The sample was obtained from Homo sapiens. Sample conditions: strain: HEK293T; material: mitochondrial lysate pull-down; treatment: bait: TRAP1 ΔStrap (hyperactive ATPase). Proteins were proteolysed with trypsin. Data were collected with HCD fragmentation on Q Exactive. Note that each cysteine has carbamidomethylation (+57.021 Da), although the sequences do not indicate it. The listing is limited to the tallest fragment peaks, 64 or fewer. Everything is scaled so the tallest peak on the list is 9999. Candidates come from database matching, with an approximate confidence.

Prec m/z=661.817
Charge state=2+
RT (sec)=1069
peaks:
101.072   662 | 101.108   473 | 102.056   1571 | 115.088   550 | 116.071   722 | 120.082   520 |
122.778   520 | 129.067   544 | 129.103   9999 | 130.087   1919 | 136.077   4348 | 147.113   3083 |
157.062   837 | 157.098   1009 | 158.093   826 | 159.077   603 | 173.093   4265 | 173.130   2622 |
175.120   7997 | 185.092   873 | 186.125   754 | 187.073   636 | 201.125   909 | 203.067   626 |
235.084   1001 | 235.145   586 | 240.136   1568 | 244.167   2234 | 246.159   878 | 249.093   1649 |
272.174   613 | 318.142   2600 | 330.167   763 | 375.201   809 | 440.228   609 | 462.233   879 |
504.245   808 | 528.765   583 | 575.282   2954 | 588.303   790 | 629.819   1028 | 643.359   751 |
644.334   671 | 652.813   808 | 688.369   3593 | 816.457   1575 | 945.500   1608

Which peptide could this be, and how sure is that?
M[+15.9949]TEEKLAEAER, 0.99

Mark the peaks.
101.108 (immonium K) | 102.056 (immonium E) | 158.093 (y(1)-NH3) | 175.120 (y(1)) | 185.092 (b(2)-CH4SO) | 249.093 (b(2)) | 318.142 (b(5)²⁺) | 375.201 (y(3)) | 504.245 (y(4)) | 528.765 (y(9)-H2O²⁺) | 575.282 (y(5)) | 588.303 (y(10)²⁺) | 629.819 (parent-CH4SO²⁺) | 652.813 (parent-H2O²⁺) | 688.369 (y(6)) | 816.457 (y(7)) | 945.500 (y(8))